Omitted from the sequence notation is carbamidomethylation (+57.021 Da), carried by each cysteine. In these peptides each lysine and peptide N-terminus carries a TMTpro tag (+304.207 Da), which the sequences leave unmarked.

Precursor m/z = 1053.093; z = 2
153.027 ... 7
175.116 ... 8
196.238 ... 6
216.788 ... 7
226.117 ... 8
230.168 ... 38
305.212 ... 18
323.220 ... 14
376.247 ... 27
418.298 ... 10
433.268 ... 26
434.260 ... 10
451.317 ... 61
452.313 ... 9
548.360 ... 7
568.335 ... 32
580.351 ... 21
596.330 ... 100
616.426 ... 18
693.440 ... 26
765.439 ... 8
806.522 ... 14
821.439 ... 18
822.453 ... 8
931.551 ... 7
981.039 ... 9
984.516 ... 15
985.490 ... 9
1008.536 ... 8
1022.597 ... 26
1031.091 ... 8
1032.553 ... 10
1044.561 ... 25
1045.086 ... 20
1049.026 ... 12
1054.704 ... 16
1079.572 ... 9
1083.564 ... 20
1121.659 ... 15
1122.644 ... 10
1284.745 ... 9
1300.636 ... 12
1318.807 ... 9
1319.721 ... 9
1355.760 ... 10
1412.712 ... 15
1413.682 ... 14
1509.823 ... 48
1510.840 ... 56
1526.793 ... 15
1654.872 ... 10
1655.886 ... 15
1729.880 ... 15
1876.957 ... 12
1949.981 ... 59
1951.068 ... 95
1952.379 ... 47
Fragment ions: 226.117 internal-PQ, 305.212 cleaved tag, 376.247 b1, 433.268 b2, 451.317 y1, 568.335 a3, 580.351 y2, 596.330 b3, 693.440 y3, 806.522 y4, 821.439 b5, 984.516 b6, 1022.597 y6, 1044.561 prec-NH3++, 1083.564 b7, 1121.659 y7, 1284.745 y8, 1412.712 b10, 1509.823 y10, 1654.872 b12, 1655.886 y11-NH3
Peptide matches:
#1 AGYPQYVSEILEK 90%
Mods: only the fixed ones | Molecular formula: C85[13C]14H155N17[15N]4O28 | Calculated monoisotopic mass: 2104.1702 Da | Intensity explained: 47% | Backbone bonds with an ion: 10 of 12 | Protein match: Leucine-rich PPR motif-containing protein, mitochondrial (LRPPRC, P42704) | Position in protein: 315-327 | Organism: Homo sapiens | Measured neutral mass: 2104.171 Da | Order not fixed by the main ion series: P4-Q5, S8-E9

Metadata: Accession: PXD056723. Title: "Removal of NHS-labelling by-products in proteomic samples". Species listed for the study: Homo sapiens and Bos taurus. Experimental condition: strain: Expi293; material: cell line tryptic peptides; treatment: Tris quench. Digestion protease: trypsin. Instrument and fragmentation method: Orbitrap Ascend, HCD.